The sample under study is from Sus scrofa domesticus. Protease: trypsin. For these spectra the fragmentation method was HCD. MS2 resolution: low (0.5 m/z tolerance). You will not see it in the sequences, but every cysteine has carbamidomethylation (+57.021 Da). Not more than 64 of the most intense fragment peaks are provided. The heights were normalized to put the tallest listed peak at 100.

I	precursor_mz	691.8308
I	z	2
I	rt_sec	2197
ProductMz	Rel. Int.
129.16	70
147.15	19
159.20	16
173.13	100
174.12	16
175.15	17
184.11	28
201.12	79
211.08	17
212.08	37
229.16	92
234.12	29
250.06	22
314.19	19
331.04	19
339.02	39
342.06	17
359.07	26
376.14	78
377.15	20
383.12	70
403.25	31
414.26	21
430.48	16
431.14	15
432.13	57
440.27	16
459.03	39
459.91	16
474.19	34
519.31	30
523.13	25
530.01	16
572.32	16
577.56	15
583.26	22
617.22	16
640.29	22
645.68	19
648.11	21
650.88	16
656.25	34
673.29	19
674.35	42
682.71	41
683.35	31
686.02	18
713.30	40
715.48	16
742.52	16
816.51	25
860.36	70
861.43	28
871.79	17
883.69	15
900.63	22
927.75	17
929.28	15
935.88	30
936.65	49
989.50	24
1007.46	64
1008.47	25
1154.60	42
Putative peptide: NNFFFGHSPTSK (0.99)
PTMs: none
Elemental formula: C64H87N17O18
Calculated mass: 1381.6415 Da
Precursor error: +4.0 ppm
Bond coverage: 9 of 11
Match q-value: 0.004
Protein match: Beta-hexosaminidase subunit beta (HEXB, Q29548)
Organism: Sus scrofa
Termini: one end was not made by the enzyme
Stretches of unproven order: P9-T10
Ion assignments:
129.16: y1-H2O
147.15: y1
201.12: a2
211.08: b2-H2O
212.08: b2-NH3
229.16: b2
234.12: y2
359.07: b3-NH3
376.14: b3
377.15: b3 isotope
414.26: y4-H2O
432.13: y4
519.31: y5
523.13: b4
656.25: y6
682.71: parent-H2O++
713.30: y7
860.36: y8
861.43: y8 isotope
989.50: y9-H2O
1007.46: y9
1008.47: y9 isotope
1154.60: y10